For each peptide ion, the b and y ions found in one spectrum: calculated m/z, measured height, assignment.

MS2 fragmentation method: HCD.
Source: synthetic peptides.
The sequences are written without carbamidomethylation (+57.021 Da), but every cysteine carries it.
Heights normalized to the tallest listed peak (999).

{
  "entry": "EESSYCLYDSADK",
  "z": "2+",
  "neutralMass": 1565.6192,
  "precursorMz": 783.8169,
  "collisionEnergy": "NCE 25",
  "peak_list": [[147.113, 50, "y1"], [259.092, 300, "b2"], [262.140, 100, "y2"], [333.177, 70, "y3"], [346.124, 70, "b3"], [420.209, 220, "y4"], [433.157, 30, "b4"], [486.211, 50, "y8(2+)"], [535.236, 420, "y5"], [567.742, 140, "y9(2+)"], [596.220, 40, "b5"], [611.258, 50, "y10(2+)"], [654.774, 110, "y11(2+)"], [698.299, 679, "y6"], [719.296, 20, "y12(2+)"], [756.250, 20, "b6"], [811.383, 539, "y7"], [869.335, 30, "b7"], [971.414, 999, "y8"], [1032.398, 10, "b8"], [1134.477, 390, "y9"], [1147.425, 10, "b9"], [1221.509, 240, "y10"], [1308.541, 490, "y11"]]
}

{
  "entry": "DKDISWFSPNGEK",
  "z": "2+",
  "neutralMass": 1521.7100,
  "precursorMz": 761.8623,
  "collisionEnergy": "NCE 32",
  "peak_list": [[147.113, 100, "y1"], [244.129, 300, "b2"], [276.155, 30, "y2"], [316.156, 30, "y6(2+)"], [333.177, 140, "y3"], [359.156, 839, "b3"], [447.220, 50, "y4"], [472.240, 280, "b4"], [544.273, 929, "y5"], [559.272, 70, "b5"], [631.305, 689, "y6"], [704.349, 60, "y12(2+)"], [745.352, 60, "b6"], [778.373, 559, "y7"], [892.420, 40, "b7"], [964.452, 410, "y8"], [979.452, 50, "b8"], [1051.484, 999, "y9"], [1164.568, 240, "y10"], [1279.595, 340, "y11"], [1376.612, 20, "b12"]]
}

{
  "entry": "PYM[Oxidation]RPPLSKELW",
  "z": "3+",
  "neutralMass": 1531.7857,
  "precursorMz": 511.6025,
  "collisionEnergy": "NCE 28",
  "peak_list": [[205.097, 487, "y1"], [261.123, 134, "b2"], [282.634, 37, "b4(2+)"], [318.181, 122, "y2"], [331.160, 12, "b5(2+)"], [379.686, 12, "b6(2+)"], [408.159, 24, "b3"], [436.228, 37, "b7(2+)"], [479.744, 24, "b8(2+)"], [485.274, 49, "y8(2+)"], [543.792, 171, "b9(2+)"], [563.324, 73, "y9(2+)"], [564.260, 61, "b4"], [575.319, 24, "y4"], [608.313, 475, "b10(2+)"], [636.842, 609, "y10(2+)"], [662.351, 73, "y5"], [664.855, 512, "b11(2+)"], [718.374, 999, "y11(2+)"], [775.435, 24, "y6"], [871.449, 49, "b7"], [872.488, 37, "y7"], [958.482, 24, "b8"], [969.540, 49, "y8"]]
}

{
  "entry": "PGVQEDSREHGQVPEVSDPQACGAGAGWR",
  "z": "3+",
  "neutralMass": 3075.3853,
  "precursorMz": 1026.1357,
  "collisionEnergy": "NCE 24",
  "peak_list": [[660.800, 444, "b12(2+)"], [710.334, 999, "b13(2+)"], [823.382, 222, "b15(2+)"], [829.373, 333, "y16(2+)"], [872.916, 222, "b16(2+)"], [973.946, 888, "b18(2+)"], [1130.516, 888, "y11"], [1332.575, 111, "y13"], [1419.661, 222, "b13"], [1657.739, 222, "y16"]]
}

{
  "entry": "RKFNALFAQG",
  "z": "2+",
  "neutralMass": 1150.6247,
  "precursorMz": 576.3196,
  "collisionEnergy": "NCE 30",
  "peak_list": [[204.098, 689, "y2"], [275.135, 350, "y3"], [422.203, 100, "y4"], [439.256, 330, "b7(2+)"], [474.774, 320, "b8(2+)"], [538.804, 659, "b9(2+)"], [617.352, 160, "b5"], [720.367, 40, "y7"], [730.436, 490, "b6"], [877.504, 939, "b7"], [948.541, 999, "b8"]]
}